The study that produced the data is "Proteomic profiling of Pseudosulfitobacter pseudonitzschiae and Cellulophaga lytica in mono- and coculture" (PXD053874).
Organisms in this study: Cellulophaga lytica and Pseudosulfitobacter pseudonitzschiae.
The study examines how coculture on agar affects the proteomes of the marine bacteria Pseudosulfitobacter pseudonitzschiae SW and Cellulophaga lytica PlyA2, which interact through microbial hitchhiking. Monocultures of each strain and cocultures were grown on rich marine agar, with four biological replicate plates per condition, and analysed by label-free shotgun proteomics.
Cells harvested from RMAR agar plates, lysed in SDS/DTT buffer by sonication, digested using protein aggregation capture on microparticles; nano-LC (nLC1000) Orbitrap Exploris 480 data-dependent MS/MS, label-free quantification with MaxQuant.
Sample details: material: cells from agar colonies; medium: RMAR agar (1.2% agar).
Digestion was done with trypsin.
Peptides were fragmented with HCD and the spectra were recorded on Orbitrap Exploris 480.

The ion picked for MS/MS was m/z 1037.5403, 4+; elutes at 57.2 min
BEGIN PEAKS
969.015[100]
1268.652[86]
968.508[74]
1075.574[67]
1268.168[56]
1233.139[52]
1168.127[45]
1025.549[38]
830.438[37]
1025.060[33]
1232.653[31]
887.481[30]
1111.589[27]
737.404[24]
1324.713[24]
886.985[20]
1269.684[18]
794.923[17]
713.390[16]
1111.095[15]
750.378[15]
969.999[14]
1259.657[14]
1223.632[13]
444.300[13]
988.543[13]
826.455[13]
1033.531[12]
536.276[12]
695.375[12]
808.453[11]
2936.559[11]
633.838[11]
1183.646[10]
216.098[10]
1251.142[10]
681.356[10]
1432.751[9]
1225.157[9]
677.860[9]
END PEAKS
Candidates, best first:
1. EEKLNVIEDLTSQLAENATIYLADISGLDAVATSDLRR, 0.90
Mods: none
Theoretical neutral mass: 4146.1332 Da
Backbone bonds with an ion: 16 of 37
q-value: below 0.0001
Order not fixed by the main ion series: E1-V6, E8-Q13, I25-D29, A30-D35, L36-R38
Explained peaks: 444.300 = y3, 988.543 = y9, 737.404 = y14++, 794.923 = y15++, 830.438 = y16++, 886.985 = y17++, 968.508 = y18++, 1025.060 = y19++, 1075.574 = y20++, 1111.095 = y21++, 1168.127 = y22++, 1232.653 = y23++, 1268.168 = y24++, 1324.713 = y25++, 713.390 = b6, 826.455 = b7, 750.378 = b13++, 1223.632 = y23-H2O++, 1259.657 = y24-NH3++, 695.375 = b6-H2O, 808.453 = b7-H2O, 633.838 = b11-H2O++, 216.098 = internal SQ, 887.481 = y17++ isotope, 969.015 = y18++ isotope, 1111.589 = y21++ isotope